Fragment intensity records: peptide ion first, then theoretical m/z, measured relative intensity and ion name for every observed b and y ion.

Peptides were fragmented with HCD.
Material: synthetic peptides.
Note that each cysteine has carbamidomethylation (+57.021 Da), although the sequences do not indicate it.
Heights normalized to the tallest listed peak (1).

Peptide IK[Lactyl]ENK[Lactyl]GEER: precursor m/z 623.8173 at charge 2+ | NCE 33
#1 (175.119, 0.19) "y1"
#2 (304.162, 0.15) "y2"
#3 (314.207, 0.22) "b2"
#4 (433.204, 0.02) "y3"
#5 (443.250, 0.04) "b3"
#6 (490.226, 0.22) "y4"
#7 (567.275, 0.19) "y8++"
#8 (690.342, 0.08) "y5"
#9 (757.409, 0.03) "b5"
#10 (804.385, 0.35) "y6"
#11 (933.427, 1.00) "y7"
#12 (1133.543, 0.30) "y8"

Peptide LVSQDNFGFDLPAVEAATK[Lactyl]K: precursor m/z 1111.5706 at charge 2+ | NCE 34
#1 (147.113, 0.13) "y1"
#2 (213.160, 0.35) "b2"
#3 (300.192, 0.09) "b3"
#4 (347.229, 0.36) "y2"
#5 (448.277, 0.31) "y3"
#6 (519.314, 0.26) "y4"
#7 (543.277, 0.10) "b5"
#8 (590.351, 0.42) "y5"
#9 (719.393, 0.39) "y6"
#10 (818.462, 0.12) "y7"
#11 (986.552, 1.00) "y9"
#12 (1099.636, 0.32) "y10"
#13 (1214.663, 0.28) "y11"
#14 (1361.731, 0.09) "y12"
#15 (1418.753, 0.29) "y13"

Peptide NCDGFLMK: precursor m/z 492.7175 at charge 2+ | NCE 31
#1 (147.113, 1.00) "y1"
#2 (275.081, 0.22) "b2"
#3 (278.153, 0.62) "y2"
#4 (390.108, 0.02) "b3"
#5 (391.237, 0.20) "y3"
#6 (435.696, 0.07) "y7++"
#7 (447.129, 0.01) "b4"
#8 (538.306, 0.11) "y4"
#9 (594.198, 0.03) "b5"
#10 (595.327, 0.49) "y5"
#11 (707.282, 0.02) "b6"
#12 (710.354, 0.35) "y6"
#13 (870.385, 0.17) "y7"

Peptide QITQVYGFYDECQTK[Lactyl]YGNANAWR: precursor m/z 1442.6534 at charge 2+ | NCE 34
#1 (175.119, 0.55) "y1"
#2 (242.150, 0.21) "b2"
#3 (361.198, 0.21) "y2"
#4 (432.235, 0.21) "y3"
#5 (471.256, 0.19) "b4"
#6 (546.278, 0.27) "y4"
#7 (617.315, 0.19) "y5"
#8 (788.380, 0.99) "y7"
#9 (951.443, 1.00) "y8"
#10 (1151.559, 0.32) "y9"
#11 (1252.607, 0.36) "y10"
#12 (1380.666, 0.22) "y11"

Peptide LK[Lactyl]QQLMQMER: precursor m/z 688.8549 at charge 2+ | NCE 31
#1 (175.119, 0.82) "y1"
#2 (304.162, 0.15) "y2"
#3 (314.207, 0.82) "b2"
#4 (342.208, 0.01) "b5++"
#5 (347.654, 0.01) "y5++"
#6 (435.202, 0.14) "y3"
#7 (442.266, 0.10) "b3"
#8 (537.278, 0.01) "b8++"
#9 (563.261, 0.24) "y4"
#10 (570.325, 0.14) "b4"
#11 (683.409, 0.12) "b5"
#12 (694.301, 0.34) "y5"
#13 (807.385, 0.41) "y6"
#14 (814.449, 0.03) "b6"
#15 (935.444, 0.52) "y7"
#16 (942.508, 0.01) "b7"
#17 (1063.502, 1.00) "y8"
#18 (1073.548, 0.23) "b8"
#19 (1263.618, 0.02) "y9"

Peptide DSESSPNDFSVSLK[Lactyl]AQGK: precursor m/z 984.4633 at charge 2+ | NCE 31
#1 (147.113, 0.15) "y1"
#2 (203.066, 0.35) "b2"
#3 (204.134, 0.40) "y2"
#4 (332.109, 0.57) "b3"
#5 (332.193, 0.48) "y3"
#6 (403.230, 0.90) "y4"
#7 (419.141, 0.11) "b4"
#8 (603.226, 0.10) "b6"
#9 (603.346, 0.63) "y5"
#10 (716.430, 0.29) "y6"
#11 (731.880, 0.36) "y13++"
#12 (775.396, 0.27) "y14++"
#13 (803.462, 0.93) "y7"
#14 (832.296, 0.06) "b8"
#15 (902.531, 0.26) "y8"
#16 (979.364, 0.03) "b9"
#17 (989.563, 1.00) "y9"
#18 (1136.631, 0.28) "y10"
#19 (1251.658, 0.07) "y11"
#20 (1365.701, 0.25) "y12"
#21 (1462.754, 0.40) "y13"
#22 (1549.786, 0.11) "y14"

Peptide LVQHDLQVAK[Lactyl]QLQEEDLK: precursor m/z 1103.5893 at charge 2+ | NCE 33
#1 (147.113, 0.47) "y1"
#2 (213.160, 0.21) "b2"
#3 (260.197, 0.86) "y2"
#4 (341.218, 0.19) "b3"
#5 (375.224, 0.24) "y3"
#6 (478.277, 0.23) "b4"
#7 (504.266, 0.36) "y4"
#8 (593.304, 0.99) "b5"
#9 (633.309, 0.47) "y5"
#10 (706.388, 0.76) "b6"
#11 (723.409, 0.32) "b12++"
#12 (761.368, 0.29) "y6"
#13 (834.447, 0.92) "b7"
#14 (874.452, 0.56) "y7"
#15 (933.515, 1.00) "b8"
#16 (1002.510, 0.41) "y8"
#17 (1004.552, 0.67) "b9"
#18 (1202.626, 0.61) "y9"
#19 (1204.668, 0.39) "b10"
#20 (1273.663, 0.99) "y10"
#21 (1332.727, 0.35) "b11"
#22 (1372.732, 0.58) "y11"
#23 (1445.811, 0.20) "b12"
#24 (1500.790, 0.37) "y12"
#25 (1613.875, 0.33) "y13"
#26 (1728.901, 0.31) "y14"
#27 (1865.960, 0.16) "y15"

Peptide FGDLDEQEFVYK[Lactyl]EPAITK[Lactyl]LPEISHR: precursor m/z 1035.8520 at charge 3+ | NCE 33
#1 (175.119, 0.20) "y1"
#2 (205.097, 0.06) "b2"
#3 (312.178, 0.04) "y2"
#4 (320.124, 0.25) "b3"
#5 (369.698, 0.05) "y6++"
#6 (399.210, 0.13) "y3"
#7 (433.208, 0.03) "b4"
#8 (512.294, 0.12) "y4"
#9 (548.235, 0.08) "b5"
#10 (641.337, 0.04) "y5"
#11 (677.278, 0.06) "b6"
#12 (717.409, 0.09) "y12++"
#13 (738.389, 1.00) "y6"
#14 (851.473, 0.44) "y7"
#15 (934.379, 0.08) "b8"
#16 (1051.589, 0.19) "y8"
#17 (1081.447, 0.06) "b9"
#18 (1152.637, 0.59) "y9"
#19 (1180.516, 0.15) "b10"
#20 (1265.721, 0.18) "y10"
#21 (1336.758, 0.08) "y11"
#22 (1343.579, 0.09) "b11"
#23 (1433.811, 0.57) "y12"
#24 (1562.854, 0.15) "y13"

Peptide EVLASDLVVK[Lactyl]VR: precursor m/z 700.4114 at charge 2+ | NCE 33
#1 (175.119, 0.14) "y1"
#2 (229.118, 0.55) "b2"
#3 (274.187, 0.08) "y2"
#4 (342.202, 0.18) "b3"
#5 (413.239, 0.05) "b4"
#6 (474.303, 0.23) "y3"
#7 (500.271, 0.03) "b5"
#8 (573.372, 0.46) "y4"
#9 (615.298, 0.04) "b6"
#10 (672.440, 0.42) "y5"
#11 (728.383, 0.02) "b7"
#12 (785.524, 0.39) "y6"
#13 (827.451, 0.01) "b8"
#14 (900.551, 0.38) "y7"
#15 (987.583, 1.00) "y8"
#16 (1058.620, 0.78) "y9"
#17 (1171.704, 0.44) "y10"

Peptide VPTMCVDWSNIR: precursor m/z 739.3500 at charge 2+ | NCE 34
#1 (175.119, 1.00) "y1"
#2 (197.128, 0.25) "b2"
#3 (288.203, 0.15) "y2"
#4 (298.176, 0.21) "b3"
#5 (402.246, 0.10) "y3"
#6 (489.278, 0.21) "y4"
#7 (589.247, 0.08) "b5"
#8 (675.357, 0.56) "y5"
#9 (689.816, 0.23) "y11++"
#10 (790.384, 0.47) "y6"
#11 (889.453, 0.43) "y7"
#12 (1049.483, 0.56) "y8"
#13 (1180.524, 0.41) "y9"
#14 (1281.571, 0.50) "y10"
#15 (1378.624, 0.07) "y11"

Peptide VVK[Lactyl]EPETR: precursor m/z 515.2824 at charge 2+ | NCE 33
#1 (175.119, 0.31) "y1"
#2 (199.144, 0.08) "b2"
#3 (276.167, 0.13) "y2"
#4 (313.181, 0.03) "b5++"
#5 (377.703, 0.03) "b6++"
#6 (399.260, 0.11) "b3"
#7 (416.214, 0.19) "y6++"
#8 (465.748, 0.07) "y7++"
#9 (502.262, 0.78) "y4"
#10 (631.305, 0.41) "y5"
#11 (831.421, 1.00) "y6"
#12 (930.489, 0.13) "y7"

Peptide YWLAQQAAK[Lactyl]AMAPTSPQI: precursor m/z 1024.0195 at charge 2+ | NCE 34
#1 (260.160, 0.10) "y2"
#2 (350.150, 0.18) "b2"
#3 (357.213, 1.00) "y3"
#4 (444.245, 0.16) "y4"
#5 (463.234, 0.06) "b3"
#6 (642.346, 0.33) "y6"
#7 (662.330, 0.06) "b5"
#8 (713.383, 0.13) "y7"
#9 (932.462, 0.13) "b8"
#10 (1132.579, 0.05) "b9"

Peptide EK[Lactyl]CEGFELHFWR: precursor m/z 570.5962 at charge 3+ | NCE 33
#1 (175.119, 0.84) "y1"
#2 (323.166, 0.36) "y4++"
#3 (330.166, 0.16) "b2"
#4 (361.198, 0.31) "y2"
#5 (379.708, 0.18) "y5++"
#6 (444.230, 0.08) "y6++"
#7 (508.267, 0.79) "y3"
#8 (517.764, 0.11) "y7++"
#9 (546.275, 0.50) "y8++"
#10 (610.796, 0.21) "y9++"
#11 (645.326, 1.00) "y4"
#12 (758.410, 0.55) "y5"
#13 (887.452, 0.49) "y6"
#14 (1034.521, 0.12) "y7"
#15 (1091.542, 0.63) "y8"
#16 (1220.585, 0.08) "y9"